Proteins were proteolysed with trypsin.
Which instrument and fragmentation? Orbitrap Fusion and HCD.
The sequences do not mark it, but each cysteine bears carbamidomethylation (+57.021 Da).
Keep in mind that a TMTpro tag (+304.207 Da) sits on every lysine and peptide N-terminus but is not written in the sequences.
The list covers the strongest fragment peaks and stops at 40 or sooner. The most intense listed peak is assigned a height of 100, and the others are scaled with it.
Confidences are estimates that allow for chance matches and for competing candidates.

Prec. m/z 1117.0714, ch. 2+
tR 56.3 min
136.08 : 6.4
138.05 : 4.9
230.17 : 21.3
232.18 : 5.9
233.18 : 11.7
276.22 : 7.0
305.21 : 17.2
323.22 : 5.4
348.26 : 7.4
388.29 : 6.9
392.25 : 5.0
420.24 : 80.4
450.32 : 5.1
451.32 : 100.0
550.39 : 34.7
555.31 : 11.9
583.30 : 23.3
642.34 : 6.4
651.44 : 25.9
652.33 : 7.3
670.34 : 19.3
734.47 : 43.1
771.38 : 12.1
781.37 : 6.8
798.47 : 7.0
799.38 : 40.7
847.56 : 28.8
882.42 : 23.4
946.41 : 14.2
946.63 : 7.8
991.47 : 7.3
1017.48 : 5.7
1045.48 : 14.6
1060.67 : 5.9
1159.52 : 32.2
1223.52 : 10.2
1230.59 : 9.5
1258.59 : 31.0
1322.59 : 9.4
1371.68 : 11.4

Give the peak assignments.
136.08 Y immonium | 305.21 intact tag | 392.25 a1 | 420.24 b1 | 451.32 y1 | 550.39 y2 | 555.31 a2 | 583.30 b2 | 642.34 a3 | 651.44 y3 | 652.33 b3-18 | 670.34 b3 | 734.47 y4-64 | 771.38 a4 | 781.37 b4-18 | 798.47 y4 | 799.38 b4 | 847.56 y5-64 | 882.42 b5-64 | 946.41 b5 | 946.63 y6-64 | 1045.48 b6-64 | 1060.67 y7-64 | 1159.52 b7-64 | 1223.52 b7 | 1258.59 b8-64 | 1322.59 b8 | 1371.68 b9-64

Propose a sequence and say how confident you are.
DYSEM(+15.99)YNVIM(+15.99)TVK
Estimated confidence: confident
Alternatives: -

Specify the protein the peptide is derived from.
Sodium-dependent neutral amino acid transporter SLC6A17 (Slc6a17, P31662), residues 401 to 413.

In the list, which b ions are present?
b1, b2, b3, b4, b5, b7 and b8.

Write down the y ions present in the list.
y1, y2, y3 and y4.

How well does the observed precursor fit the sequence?
theoretical_mz=1117.0724; error=-0.9 ppm.